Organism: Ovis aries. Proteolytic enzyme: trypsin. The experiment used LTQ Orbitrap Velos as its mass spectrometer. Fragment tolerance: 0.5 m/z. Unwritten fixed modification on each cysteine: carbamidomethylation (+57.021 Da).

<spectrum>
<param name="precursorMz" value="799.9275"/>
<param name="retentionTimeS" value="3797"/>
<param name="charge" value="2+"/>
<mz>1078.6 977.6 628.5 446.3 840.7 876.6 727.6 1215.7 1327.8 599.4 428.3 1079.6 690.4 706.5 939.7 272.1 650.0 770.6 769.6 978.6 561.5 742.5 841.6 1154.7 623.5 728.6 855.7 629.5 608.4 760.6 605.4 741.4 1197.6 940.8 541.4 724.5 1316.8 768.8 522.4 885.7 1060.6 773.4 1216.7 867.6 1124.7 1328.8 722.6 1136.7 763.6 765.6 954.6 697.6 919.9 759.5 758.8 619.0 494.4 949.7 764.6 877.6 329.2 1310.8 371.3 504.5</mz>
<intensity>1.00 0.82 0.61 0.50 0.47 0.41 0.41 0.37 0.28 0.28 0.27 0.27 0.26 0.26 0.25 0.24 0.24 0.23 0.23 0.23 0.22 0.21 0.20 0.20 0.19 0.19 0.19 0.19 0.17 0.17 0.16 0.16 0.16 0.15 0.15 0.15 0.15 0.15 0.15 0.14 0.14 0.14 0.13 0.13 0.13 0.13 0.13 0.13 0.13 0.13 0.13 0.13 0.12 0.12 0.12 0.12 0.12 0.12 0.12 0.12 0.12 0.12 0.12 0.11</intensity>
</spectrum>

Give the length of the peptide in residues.
16 residues.

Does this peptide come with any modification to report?
Nope.

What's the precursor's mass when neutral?
Taking the proton mass 1.00728 off the m/z and then multiplying by 2 gives 1597.840 Da.

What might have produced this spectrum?
  NTDGSGQVIVSLGVPR: 99%

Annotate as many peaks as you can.
272.1 (y2); 371.3 (y3 or b4-NH3); 428.3 (y4); 541.4 (y5); 628.5 (y6); 629.5 (y6 M+1); 727.6 (y7); 728.6 (y7 M+1); 741.4 (b8-H2O); 759.5 (b8); 840.7 (y8); 841.6 (y8 M+1); 939.7 (y9); 940.8 (y9 M+1); 954.6 (b10-NH3); 1124.7 (y11); 1154.7 (b12-NH3); 1310.8 (b14-NH3); 1327.8 (b14); 1328.8 (b14 M+1)